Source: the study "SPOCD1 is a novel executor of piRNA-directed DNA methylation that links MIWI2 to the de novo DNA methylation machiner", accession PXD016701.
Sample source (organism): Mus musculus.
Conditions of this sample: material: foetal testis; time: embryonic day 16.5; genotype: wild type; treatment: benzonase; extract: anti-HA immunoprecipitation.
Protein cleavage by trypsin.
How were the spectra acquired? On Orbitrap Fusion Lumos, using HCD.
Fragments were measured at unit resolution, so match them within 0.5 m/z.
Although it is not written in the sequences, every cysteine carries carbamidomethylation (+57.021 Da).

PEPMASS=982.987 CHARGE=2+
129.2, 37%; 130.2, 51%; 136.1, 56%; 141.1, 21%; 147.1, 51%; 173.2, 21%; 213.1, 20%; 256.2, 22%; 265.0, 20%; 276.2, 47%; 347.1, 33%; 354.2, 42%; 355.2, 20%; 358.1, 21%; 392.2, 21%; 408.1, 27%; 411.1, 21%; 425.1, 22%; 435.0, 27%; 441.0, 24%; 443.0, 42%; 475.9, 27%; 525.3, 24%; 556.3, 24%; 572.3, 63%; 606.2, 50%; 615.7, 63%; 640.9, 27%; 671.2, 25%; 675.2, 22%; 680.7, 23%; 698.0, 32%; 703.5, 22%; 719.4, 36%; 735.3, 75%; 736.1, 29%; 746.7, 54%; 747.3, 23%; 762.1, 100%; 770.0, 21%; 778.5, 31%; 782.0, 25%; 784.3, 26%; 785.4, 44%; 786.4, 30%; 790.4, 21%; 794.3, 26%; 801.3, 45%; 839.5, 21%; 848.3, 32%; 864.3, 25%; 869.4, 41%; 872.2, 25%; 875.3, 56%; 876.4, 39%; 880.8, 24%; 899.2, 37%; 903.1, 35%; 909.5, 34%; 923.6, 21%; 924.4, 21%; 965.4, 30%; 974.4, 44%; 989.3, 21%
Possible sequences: {"(-17.03)-QESDYEILERFPGASLK": "very strong, 98%"}
Modifications: cyclisation to pyroglutamate on the N-terminus | Molecular formula: C88H133N21O30 | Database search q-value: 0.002 | Protein's organism: Mus musculus | Residues the ladder does not order: Q1-D4, L8-E9, P12-A14, S15-L16
What each peak is: {"136.1": "immonium Y", "147.1": "y1", "213.1": "a2", "347.1": "y3", "425.1": "b4-18", "443.0": "b4", "572.3": "y6", "606.2": "b5", "719.4": "y7", "735.3": "b6", "736.1": "b6 isotope", "762.1": "y13^2", "848.3": "b7", "875.3": "y8", "876.4": "y8 isotope"}